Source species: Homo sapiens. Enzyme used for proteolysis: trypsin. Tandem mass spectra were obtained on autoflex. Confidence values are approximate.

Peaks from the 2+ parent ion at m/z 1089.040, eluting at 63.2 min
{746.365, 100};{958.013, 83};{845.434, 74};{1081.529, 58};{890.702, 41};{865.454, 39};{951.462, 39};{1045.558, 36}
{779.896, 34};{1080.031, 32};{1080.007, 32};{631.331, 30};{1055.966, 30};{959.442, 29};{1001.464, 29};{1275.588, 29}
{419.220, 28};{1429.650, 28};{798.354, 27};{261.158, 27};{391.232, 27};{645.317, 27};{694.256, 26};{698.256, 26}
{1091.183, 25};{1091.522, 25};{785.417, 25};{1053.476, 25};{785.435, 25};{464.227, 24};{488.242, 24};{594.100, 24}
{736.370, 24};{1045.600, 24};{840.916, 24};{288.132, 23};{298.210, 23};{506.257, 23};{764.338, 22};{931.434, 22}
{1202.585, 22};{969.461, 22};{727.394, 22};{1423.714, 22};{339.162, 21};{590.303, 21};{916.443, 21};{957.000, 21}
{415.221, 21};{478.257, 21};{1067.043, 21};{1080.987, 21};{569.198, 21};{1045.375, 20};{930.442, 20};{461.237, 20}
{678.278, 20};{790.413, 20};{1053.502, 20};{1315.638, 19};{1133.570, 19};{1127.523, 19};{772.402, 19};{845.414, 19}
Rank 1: FLGTSTFSQYTVVDENAVAK
P(correct): 0.90
Mods: none
Chemical formula: C98H149N23O33
Monoisotopic mass: 2176.0688 Da
Matched intensity: 29%
Bonds covered: 10 of 19
Protein match: All-trans-retinol dehydrogenase [NAD(+)] ADH1B (ADH1B, P00325)
Protein positions: 141-160
Specificity: one end was not made by the enzyme
Peak labels: 631.331 y6; 746.365 y7; 845.434 y8; 1045.558 y10; 1423.714 y13; 930.442 y17++; 261.158 b2; 419.220 b4; 506.257 b5; 969.461 b9; 488.242 b5-H2O; 736.370 b7-H2O; 951.462 b9-H2O; 391.232 a4; 1080.031 precursor-H2O++